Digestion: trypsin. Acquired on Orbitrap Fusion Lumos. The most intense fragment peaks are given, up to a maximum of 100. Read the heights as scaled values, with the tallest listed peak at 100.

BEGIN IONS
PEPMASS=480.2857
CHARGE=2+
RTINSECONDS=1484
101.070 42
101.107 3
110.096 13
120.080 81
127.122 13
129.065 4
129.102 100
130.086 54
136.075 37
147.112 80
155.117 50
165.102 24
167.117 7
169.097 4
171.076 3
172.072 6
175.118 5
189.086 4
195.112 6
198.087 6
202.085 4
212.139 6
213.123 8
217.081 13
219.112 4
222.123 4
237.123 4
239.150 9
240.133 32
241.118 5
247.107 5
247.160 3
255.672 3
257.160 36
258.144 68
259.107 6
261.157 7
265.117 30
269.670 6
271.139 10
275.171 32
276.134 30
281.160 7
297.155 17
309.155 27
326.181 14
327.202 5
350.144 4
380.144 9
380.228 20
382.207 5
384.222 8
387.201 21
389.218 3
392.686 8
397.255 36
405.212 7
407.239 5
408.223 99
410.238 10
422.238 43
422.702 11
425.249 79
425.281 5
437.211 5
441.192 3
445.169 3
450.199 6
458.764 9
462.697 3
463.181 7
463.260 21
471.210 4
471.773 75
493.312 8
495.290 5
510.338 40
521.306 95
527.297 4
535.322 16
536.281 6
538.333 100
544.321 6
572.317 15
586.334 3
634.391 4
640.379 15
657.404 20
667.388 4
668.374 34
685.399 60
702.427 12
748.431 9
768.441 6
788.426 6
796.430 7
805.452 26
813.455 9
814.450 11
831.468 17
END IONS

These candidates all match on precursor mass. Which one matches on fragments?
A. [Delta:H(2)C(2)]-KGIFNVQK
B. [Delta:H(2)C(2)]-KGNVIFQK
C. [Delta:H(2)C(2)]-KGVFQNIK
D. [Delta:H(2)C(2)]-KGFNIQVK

Candidate B.

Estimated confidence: 0.90
Annotated peaks:
* 101.070 = Q immonium
* 101.107 = K immonium
* 120.080 = F immonium
* 127.122 = a1
* 129.102 = y1-H2O
* 130.086 = y1-NH3
* 147.112 = y1
* 155.117 = b1
* 172.072 = internal-GN
* 195.112 = b2-NH3
* 212.139 = b2
* 257.160 = y2-H2O
* 258.144 = y2-NH3
* 261.157 = b5-NH3^2+
* 269.670 = b5^2+
* 271.139 = internal-GNV
* 275.171 = y2
* 276.134 = internal-FQ
* 309.155 = b3-NH3
* 326.181 = b3
* 327.202 = internal-NVI
* 384.222 = internal-GNVI
* 389.218 = internal-IFQ
* 397.255 = a4
* 405.212 = y3-NH3
* 408.223 = b4-NH3
* 422.238 = y3
* 425.249 = b4
* 471.773 = parent-NH3^2+
* 510.338 = a5
* 521.306 = b5-NH3
* 535.322 = y4
* 538.333 = b5
* 634.391 = y5
* 657.404 = a6
* 667.388 = b6-H2O
* 668.374 = b6-NH3
* 685.399 = b6
* 748.431 = y6
* 788.426 = y7-NH3
* 796.430 = b7-NH3
* 805.452 = y7
* 813.455 = b7